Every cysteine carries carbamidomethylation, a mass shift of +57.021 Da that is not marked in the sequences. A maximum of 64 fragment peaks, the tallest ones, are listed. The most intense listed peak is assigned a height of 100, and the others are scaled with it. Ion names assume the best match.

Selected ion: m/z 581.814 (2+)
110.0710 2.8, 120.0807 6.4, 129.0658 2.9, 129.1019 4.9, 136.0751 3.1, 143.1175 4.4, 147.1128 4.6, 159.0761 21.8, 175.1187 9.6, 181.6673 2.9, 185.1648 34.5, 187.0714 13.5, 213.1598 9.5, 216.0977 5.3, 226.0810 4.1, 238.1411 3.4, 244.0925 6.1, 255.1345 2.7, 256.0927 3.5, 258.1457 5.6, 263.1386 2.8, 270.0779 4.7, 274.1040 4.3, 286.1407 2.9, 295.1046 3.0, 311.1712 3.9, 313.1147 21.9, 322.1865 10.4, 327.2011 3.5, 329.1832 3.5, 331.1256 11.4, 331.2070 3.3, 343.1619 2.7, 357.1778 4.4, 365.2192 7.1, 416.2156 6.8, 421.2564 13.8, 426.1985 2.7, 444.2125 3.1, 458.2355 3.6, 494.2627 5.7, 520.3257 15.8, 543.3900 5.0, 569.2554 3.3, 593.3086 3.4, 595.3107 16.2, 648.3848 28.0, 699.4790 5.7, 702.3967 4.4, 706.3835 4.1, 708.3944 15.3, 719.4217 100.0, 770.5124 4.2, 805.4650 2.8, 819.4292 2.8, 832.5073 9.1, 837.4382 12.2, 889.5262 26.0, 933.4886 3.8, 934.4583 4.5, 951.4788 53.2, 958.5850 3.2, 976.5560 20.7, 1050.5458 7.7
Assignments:
y1	175.12
y2	322.19
y3	421.26
y4	520.33
y5	648.38
y6	719.42
y7	832.51
y8	889.53
y9	976.56
b2	187.07
b3	274.10
b4	331.13
b5	444.21
y6-17	702.40
b3-18	256.09
b4-18	313.11
b5-18	426.20
a2	159.08
a5	416.22
internal ASG	216.10
internal SGI	258.15
internal QVV	327.20
internal ASGI	329.18
imm(F)	120.08
Top candidate: DASGIAQVVFR (prob. 0.99)
Molecular formula: C51H83N15O16
Calculated mass: 1161.6142 Da
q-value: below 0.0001
Taxon: Mycobacterium tuberculosis
Measured neutral mass: 1161.613 Da

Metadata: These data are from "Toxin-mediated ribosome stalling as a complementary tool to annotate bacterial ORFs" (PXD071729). The biological material was derived from Mycobacterium tuberculosis H37Rv. Digest: trypsin. Data were collected on Orbitrap Eclipse.